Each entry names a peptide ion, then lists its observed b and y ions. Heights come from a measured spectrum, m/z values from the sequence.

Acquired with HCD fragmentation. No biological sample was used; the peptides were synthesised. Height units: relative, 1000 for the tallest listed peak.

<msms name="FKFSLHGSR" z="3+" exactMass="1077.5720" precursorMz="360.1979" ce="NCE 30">
<mass_to_charge>175.119 212.123 228.619 262.151 276.171 285.161 319.172 328.677 380.711 402.212 423.239 456.231 466.259 510.271 569.315 623.355 656.347 803.416</mass_to_charge>
<RelativeIntensity>162 18 1000 61 86 267 913 429 2 533 18 652 141 12 207 3 398 183</RelativeIntensity>
<annotation>"y1" "b3^2" "y4^2" "y2" "b2" "y5^2" "y3" "y6^2" "b6^2" "y7^2" "b3" "y4" "y8^2" "b4" "y5" "b5" "y6" "y7"</annotation>
</msms>

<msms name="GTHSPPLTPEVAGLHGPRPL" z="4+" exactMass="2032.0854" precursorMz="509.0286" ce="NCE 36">
<mass_to_charge>229.155 240.614 289.140 296.135 338.698 345.682 383.167 395.240 396.206 414.903 423.751 459.269 480.220 482.309 508.804 539.330 550.286 573.325 577.273 621.851 659.362 676.389 690.357 789.473 791.405 846.494 917.532 1016.600 1145.643</mass_to_charge>
<RelativeIntensity>88 89 177 80 367 22 212 33 49 294 97 243 149 249 312 1000 18 211 16 507 19 566 232 102 56 370 446 234 105</RelativeIntensity>
<annotation>"y2" "b5^2" "b6^2" "b3" "y6^2" "b7^2" "b4" "y7^2" "b8^2" "y12^3" "y8^2" "y9^2" "b5" "y4" "y10^2" "y5" "b17^3" "y11^2" "b6" "y12^2" "y19^3" "y6" "b7" "y7" "b8" "y8" "y9" "y10" "y11"</annotation>
</msms>

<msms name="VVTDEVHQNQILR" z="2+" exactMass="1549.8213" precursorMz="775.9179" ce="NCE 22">
<mass_to_charge>175.119 199.144 454.757 544.261 568.812 626.326 643.330 643.389 676.849 771.447 780.389 908.506 1007.574 1022.490 1352.692 1376.717</mass_to_charge>
<RelativeIntensity>113 55 72 106 83 204 49 91 1000 311 269 824 92 73 101 83</RelativeIntensity>
<annotation>"y1" "b2" "y7^2" "b5" "y9^2" "y10^2" "b6" "y5" "y11^2" "y6" "b7" "y7" "y8" "b9" "y11" "b12"</annotation>
</msms>

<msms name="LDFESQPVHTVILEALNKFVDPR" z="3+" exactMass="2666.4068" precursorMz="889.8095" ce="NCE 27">
<mass_to_charge>175.119 229.118 272.172 376.187 505.229 592.261 720.320 840.436 875.473 974.554 1038.584 1082.100 1091.581 1141.115 1146.621 1198.628 1366.700</mass_to_charge>
<RelativeIntensity>20 13 1000 18 26 14 26 10 16 101 12 49 20 21 12 524 14</RelativeIntensity>
<annotation>"y1" "b2" "y2" "b3" "b4" "b5" "b6" "b15^2" "y7" "y17^2" "y18^2" "y19^2" "b19^2" "b20^2" "y20^2" "b21^2" "b12"</annotation>
</msms>

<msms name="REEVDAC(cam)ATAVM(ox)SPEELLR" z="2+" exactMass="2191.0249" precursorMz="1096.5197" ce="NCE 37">
<mass_to_charge>175.119 286.151 288.203 401.287 415.194 514.262 530.330 629.289 756.425 843.457 1032.442 1202.547</mass_to_charge>
<RelativeIntensity>653 93 71 183 166 100 269 1000 284 118 105 138</RelativeIntensity>
<annotation>"y1" "b2" "y2" "y3" "b3" "b4" "y4" "b5" "y6" "y7" "b9" "b11"</annotation>
</msms>

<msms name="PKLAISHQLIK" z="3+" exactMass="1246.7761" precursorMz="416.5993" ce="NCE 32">
<mass_to_charge>147.113 226.155 260.197 319.703 339.239 363.219 373.281 419.761 438.259 455.279 494.801 501.340 511.821 551.343 575.869 638.398 725.430 838.515 909.552</mass_to_charge>
<RelativeIntensity>1000 541 205 121 137 189 118 149 480 231 287 101 225 94 296 171 510 214 231</RelativeIntensity>
<annotation>"y1" "b2" "y2" "y5^2" "b3" "y6^2" "y3" "y7^2" "b8^2" "y8^2" "b9^2" "y4" "y9^2" "b10^2" "y10^2" "y5" "y6" "y7" "y8"</annotation>
</msms>

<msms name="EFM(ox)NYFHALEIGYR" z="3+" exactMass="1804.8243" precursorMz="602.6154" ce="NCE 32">
<mass_to_charge>175.119 254.648 277.118 338.182 395.204 479.759 508.288 553.293 634.825 637.330 691.846 750.414 765.364 821.452 838.898 958.510 1105.579 1268.642</mass_to_charge>
<RelativeIntensity>291 27 74 54 540 686 569 336 247 704 436 671 237 1000 23 453 135 34</RelativeIntensity>
<annotation>"y1" "y4^2" "b2" "y2" "y3" "y8^2" "y4" "y9^2" "y10^2" "y5" "y11^2" "y6" "y12^2" "y7" "y13^2" "y8" "y9" "y10"</annotation>
</msms>

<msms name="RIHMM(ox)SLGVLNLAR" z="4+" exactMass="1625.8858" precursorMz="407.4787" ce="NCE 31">
<mass_to_charge>175.119 246.156 269.650 270.192 293.687 343.167 359.240 386.683 407.251 443.225 471.736 473.283 521.270 538.292 586.367 685.327 772.359 885.443 942.465 1041.533</mass_to_charge>
<RelativeIntensity>336 349 62 34 16 303 370 589 701 141 1000 938 66 111 132 43 84 32 309 46</RelativeIntensity>
<annotation>"y1" "y2" "b4^2" "b2" "y5^2" "b5^2" "y3" "b6^2" "b3" "b7^2" "b8^2" "y4" "b9^2" "b4" "y5" "b5" "b6" "b7" "b8" "b9"</annotation>
</msms>